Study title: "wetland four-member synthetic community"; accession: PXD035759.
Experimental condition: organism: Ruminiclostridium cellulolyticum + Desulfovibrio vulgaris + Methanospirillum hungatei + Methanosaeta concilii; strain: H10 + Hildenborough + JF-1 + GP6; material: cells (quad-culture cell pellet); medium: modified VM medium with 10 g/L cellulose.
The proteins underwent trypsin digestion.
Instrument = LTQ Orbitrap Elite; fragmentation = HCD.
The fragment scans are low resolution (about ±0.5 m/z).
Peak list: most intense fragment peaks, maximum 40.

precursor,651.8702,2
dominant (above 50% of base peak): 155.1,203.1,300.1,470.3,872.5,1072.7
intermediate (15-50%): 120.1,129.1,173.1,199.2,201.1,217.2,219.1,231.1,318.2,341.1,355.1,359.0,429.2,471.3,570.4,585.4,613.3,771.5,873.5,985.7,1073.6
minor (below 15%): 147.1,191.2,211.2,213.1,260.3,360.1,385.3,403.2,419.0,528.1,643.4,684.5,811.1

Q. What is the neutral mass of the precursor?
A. It comes to 1301.726 Da, via (m/z − 1.00728) × 2.

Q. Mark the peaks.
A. 147.1 [y1 +K]; 260.3 [y2 +I]; 470.3 [y4 +PL]; 585.4 [y5 +D]; 684.5 [y6 +V]; 771.5 [y7 +S]; 872.5 [y8 +T]; 985.7 [y9 +I]; 1072.7 [y10 +S]; 231.1 [b2 +VM]; 318.2 [b3 +S]; 129.1 [y1-H2O]; 213.1 [b2-H2O]; 300.1 [b3-H2O]; 203.1 [a2]; 471.3 [y4 isotope]; 873.5 [y8 isotope]; 1073.6 [y10 isotope]

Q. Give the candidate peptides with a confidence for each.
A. VMSITSVDPLIK (confident, 99%)

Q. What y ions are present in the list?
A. y1, y2, y4, y5, y6, y7, y8, y9 and y10.